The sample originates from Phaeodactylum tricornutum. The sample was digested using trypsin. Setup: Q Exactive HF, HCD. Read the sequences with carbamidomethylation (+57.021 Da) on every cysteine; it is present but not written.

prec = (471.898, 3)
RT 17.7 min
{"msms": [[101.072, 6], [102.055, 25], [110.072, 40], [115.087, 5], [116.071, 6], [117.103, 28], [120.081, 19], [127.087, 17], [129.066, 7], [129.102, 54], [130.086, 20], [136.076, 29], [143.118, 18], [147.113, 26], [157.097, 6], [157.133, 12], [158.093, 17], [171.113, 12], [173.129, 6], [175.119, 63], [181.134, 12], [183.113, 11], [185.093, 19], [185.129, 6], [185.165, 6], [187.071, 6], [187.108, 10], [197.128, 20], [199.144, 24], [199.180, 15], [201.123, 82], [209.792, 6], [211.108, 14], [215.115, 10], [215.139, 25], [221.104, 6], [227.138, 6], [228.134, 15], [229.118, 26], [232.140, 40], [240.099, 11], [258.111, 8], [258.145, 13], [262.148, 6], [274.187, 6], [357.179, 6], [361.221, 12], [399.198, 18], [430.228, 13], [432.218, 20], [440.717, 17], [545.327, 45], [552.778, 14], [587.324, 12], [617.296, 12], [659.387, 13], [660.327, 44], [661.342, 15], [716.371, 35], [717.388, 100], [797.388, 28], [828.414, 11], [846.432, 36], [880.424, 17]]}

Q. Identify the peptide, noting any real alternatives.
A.
#1 VQEIM[Oxidation]HDLAEGR (0.99)

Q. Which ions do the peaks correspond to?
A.
175.12 y1
660.33 y6
110.07 Imm-H
232.14 y2
797.39 y7
102.06 Imm-E
432.22 y4
399.20 y7(2+)
158.09 y1-NH3
880.42 y8-CH4SO
228.13 b2
211.11 b2-NH3
617.30 b5
215.12 y2-NH3
101.07 Imm-Q
357.18 b3

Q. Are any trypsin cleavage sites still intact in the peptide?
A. No.

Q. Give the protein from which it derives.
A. Trypsin-like serine protease (PTTT1_LOCUS1021, A0A8J9SCY2), residues 212 to 223.